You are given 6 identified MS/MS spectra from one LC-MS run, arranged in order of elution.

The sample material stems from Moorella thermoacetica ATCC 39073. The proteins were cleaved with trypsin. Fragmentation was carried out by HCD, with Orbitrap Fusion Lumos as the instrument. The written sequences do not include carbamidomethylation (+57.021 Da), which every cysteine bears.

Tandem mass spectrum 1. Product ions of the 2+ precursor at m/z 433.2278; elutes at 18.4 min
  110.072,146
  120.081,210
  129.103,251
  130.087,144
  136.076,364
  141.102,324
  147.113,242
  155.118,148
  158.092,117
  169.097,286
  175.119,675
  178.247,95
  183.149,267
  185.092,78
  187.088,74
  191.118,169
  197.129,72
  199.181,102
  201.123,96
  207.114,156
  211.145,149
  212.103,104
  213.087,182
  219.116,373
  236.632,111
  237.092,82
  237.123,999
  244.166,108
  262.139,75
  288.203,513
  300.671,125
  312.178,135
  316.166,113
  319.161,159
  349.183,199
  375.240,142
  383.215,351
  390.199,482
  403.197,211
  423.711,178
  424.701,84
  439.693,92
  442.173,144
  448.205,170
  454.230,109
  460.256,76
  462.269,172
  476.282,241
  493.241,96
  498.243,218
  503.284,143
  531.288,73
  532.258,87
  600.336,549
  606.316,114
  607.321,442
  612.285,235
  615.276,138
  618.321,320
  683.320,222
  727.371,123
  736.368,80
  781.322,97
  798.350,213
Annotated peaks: 147.113 = y1 +K | 262.139 = y2 +D | 319.161 = y3 +G | 390.199 = y4 +A | 503.284 = y5 +I | 600.336 = y6 +P | 300.671 = y6²⁺ | 129.103 = y1-H2O | 130.087 = y1-NH3 | 187.088 = y4-NH3²⁺ | 237.123 = a2 | 454.230 = internal PIAGD | 136.076 = Y immonium
Interpretation: TYPIAGDK picked at isotope +1
Estimated confidence: 0.99

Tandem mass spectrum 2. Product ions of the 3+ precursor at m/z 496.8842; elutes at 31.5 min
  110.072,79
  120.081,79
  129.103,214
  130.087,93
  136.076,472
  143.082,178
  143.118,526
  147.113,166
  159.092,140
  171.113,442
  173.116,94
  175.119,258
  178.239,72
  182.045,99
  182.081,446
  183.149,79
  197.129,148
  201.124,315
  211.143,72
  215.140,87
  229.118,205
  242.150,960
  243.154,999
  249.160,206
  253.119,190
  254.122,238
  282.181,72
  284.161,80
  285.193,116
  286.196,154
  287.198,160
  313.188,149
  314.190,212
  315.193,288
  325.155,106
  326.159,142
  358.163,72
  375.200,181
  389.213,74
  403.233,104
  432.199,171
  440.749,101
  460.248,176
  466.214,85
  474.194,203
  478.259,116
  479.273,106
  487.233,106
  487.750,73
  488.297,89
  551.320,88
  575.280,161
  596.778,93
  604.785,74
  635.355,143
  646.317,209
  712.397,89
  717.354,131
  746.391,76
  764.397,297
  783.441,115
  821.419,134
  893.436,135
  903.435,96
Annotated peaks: 175.119 = y1 +R | 389.213 = y3 +VD | 460.248 = y4 +A | 575.280 = y5 +D | 646.317 = y6 +A | 717.354 = y7 +A | 903.435 = y8 +W | 110.072 = H immonium | 159.092 = W immonium
Interpretation: DM(ox)QGHWAADAVDR picked at isotope +1
Estimated confidence: 0.90

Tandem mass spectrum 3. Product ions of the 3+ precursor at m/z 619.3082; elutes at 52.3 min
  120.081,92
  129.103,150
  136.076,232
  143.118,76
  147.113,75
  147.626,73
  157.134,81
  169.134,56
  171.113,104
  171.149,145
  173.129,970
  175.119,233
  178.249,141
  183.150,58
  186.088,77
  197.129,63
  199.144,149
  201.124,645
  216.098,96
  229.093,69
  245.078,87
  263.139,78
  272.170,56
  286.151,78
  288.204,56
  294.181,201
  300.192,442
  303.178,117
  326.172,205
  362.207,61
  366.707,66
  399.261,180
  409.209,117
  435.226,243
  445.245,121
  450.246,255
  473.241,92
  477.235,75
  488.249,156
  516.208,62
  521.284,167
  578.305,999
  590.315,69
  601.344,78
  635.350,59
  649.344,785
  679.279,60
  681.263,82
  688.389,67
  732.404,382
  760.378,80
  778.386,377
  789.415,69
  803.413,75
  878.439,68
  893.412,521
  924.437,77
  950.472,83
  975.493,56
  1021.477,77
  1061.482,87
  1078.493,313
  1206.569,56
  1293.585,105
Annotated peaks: 175.119 = y1 +R | 303.178 = y2 +Q | 450.246 = y3 +F | 521.284 = y4 +A | 578.305 = y5 +G | 778.386 = y7 +EA | 893.412 = y8 +D | 1021.477 = y9 +Q | 1078.493 = y10 +G | 1293.585 = y12 +SQ | 201.124 = b2 +TV | 300.192 = b3 +V | 399.261 = b4 +V | 1206.569 = b11 | 286.151 = y2-NH3 | 173.129 = a2 | 171.149 = internal VV-CO | 186.088 = internal QG | 199.144 = internal VV | 216.098 = internal SQ | 245.078 = internal DE | 263.139 = internal VY | 362.207 = internal VVY | 120.081 = F immonium | 136.076 = Y immonium
Interpretation: TVVVYSQGQDEAGAFQR picked at isotope +1
Estimated confidence: 0.99

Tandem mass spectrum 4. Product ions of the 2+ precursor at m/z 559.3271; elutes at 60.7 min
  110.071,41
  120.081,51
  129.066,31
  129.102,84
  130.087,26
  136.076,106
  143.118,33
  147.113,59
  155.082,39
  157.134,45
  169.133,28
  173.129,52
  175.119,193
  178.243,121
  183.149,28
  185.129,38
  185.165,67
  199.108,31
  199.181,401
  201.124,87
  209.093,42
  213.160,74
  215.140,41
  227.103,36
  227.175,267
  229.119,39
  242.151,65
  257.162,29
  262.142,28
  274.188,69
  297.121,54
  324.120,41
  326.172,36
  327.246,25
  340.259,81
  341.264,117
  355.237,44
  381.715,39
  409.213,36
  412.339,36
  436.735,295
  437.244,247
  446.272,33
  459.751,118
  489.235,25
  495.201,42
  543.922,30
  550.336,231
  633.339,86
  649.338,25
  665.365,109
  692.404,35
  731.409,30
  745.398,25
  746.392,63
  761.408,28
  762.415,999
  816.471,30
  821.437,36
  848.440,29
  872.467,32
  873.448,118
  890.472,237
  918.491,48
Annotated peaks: 175.119 = y1 +R | 274.188 = y2 +V | 550.336 = y4 +LY | 665.365 = y5 +D | 762.415 = y6 +P | 381.715 = y6²⁺ | 890.472 = y7 +Q | 227.175 = b2 +LL | 355.237 = b3 +Q | 257.162 = y2-NH3 | 872.467 = y7-H2O | 873.448 = y7-NH3 | 436.735 = y7-H2O²⁺ | 199.181 = a2 | 201.124 = internal DL-CO | 229.119 = internal DL | 242.151 = internal LQ | 326.172 = internal PDL | 489.235 = internal PDLY | 136.076 = Y immonium
Interpretation: LLQPDLYVR picked at isotope +1
Estimated confidence: 0.99

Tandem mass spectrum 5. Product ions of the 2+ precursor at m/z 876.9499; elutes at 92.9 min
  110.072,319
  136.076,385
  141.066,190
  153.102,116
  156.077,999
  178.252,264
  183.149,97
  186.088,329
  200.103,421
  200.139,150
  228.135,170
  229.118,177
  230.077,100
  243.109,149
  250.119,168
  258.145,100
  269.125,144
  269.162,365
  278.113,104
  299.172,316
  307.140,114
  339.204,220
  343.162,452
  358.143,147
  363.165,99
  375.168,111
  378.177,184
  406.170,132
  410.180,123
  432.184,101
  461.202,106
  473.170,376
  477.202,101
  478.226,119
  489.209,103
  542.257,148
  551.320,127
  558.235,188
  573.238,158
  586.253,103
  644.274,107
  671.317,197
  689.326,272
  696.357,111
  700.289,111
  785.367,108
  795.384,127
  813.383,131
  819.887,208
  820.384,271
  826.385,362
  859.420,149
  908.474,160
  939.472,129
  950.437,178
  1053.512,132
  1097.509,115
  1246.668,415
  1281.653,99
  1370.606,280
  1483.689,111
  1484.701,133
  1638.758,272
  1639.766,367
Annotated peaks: 551.320 = y4 | 795.384 = y6 +ED | 908.474 = y7 +L | 1246.668 = y10 +PLQ | 229.118 = b2 +ID | 343.162 = b3 +N | 258.145 = y2-NH3 | 586.253 = b5-NH3 | 136.076 = Y immonium
Interpretation: IDNYPLQLEDYIQK picked at isotope +1
Estimated confidence: 0.90

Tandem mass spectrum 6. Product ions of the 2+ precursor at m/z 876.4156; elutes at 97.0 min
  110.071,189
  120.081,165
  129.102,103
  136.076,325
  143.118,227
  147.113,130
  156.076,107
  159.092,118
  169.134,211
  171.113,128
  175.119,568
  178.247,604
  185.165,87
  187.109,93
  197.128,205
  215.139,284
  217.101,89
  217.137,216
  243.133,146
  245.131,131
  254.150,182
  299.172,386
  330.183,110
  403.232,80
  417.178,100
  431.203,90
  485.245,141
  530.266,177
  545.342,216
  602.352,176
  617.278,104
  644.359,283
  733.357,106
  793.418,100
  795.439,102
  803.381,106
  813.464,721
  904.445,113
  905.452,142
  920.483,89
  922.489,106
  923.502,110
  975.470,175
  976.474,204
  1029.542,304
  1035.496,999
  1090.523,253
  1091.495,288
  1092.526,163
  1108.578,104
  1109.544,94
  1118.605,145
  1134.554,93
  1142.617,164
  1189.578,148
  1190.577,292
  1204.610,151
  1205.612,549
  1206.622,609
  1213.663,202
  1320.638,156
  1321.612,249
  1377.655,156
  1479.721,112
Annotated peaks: 175.119 = y1 +R | 644.359 = y5 | 904.445 = y7 +ME | 975.470 = y8 +A | 1090.523 = y9 +D | 1189.578 = y10 +V | 171.113 = b2 +GI | 299.172 = b3 +Q | 530.266 = y4-NH3 | 143.118 = a2 | 905.452 = y7 iso1 | 976.474 = y8 iso1 | 1190.577 = y10 iso1
Interpretation: GIQMMVDAMEPQMIR picked at isotope +2
Estimated confidence: 0.99